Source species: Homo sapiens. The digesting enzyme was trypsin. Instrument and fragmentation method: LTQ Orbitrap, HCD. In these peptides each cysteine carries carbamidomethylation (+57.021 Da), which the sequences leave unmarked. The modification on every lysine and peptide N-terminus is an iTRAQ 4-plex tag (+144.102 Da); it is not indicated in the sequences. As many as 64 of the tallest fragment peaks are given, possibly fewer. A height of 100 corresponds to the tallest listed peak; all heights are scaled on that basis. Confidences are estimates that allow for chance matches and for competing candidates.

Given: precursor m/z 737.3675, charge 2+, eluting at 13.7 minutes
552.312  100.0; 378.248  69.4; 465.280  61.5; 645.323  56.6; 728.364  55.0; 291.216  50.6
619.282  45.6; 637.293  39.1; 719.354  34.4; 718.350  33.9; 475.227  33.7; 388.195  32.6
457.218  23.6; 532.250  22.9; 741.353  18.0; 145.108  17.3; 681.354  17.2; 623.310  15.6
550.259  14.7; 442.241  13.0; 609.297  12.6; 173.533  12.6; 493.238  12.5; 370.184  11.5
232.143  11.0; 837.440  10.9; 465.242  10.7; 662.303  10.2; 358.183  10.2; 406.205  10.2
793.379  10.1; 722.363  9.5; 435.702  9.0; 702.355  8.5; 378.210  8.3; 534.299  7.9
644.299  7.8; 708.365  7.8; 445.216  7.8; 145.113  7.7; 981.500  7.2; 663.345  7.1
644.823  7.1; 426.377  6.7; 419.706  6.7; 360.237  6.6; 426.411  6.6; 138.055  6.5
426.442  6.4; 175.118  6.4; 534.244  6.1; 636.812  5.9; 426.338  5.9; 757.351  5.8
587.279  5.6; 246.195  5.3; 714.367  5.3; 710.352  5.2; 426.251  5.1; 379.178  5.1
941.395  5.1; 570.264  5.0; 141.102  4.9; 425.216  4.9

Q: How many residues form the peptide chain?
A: The peptide has 13 residues.

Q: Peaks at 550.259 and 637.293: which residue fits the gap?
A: The residue matching the gap of 87.034 is serine (S), residue mass 87.032.

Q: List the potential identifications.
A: SSSSGSVGESSSK (prob. 99%)

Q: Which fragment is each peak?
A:
* 145.108 = tag ion
* 232.143 = b(1)
* 291.216 = y(1)
* 360.237 = y(2)-H2O
* 378.210 = a(3)
* 378.248 = y(2)
* 388.195 = b(3)-H2O
* 406.205 = b(3)
* 465.242 = a(4)
* 465.280 = y(3)
* 475.227 = b(4)-H2O
* 493.238 = b(4)
* 532.250 = b(5)-H2O
* 534.299 = y(4)-H2O
* 550.259 = b(5)
* 552.312 = y(4)
* 609.297 = a(6)
* 619.282 = b(6)-H2O
* 637.293 = b(6)
* 663.345 = y(5)-H2O
* 681.354 = y(5)
* 718.350 = b(7)-H2O
* 728.364 = precursor-H2O^2+
* 793.379 = b(8)
* 837.440 = y(7)
* 981.500 = y(9)

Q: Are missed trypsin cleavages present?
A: None.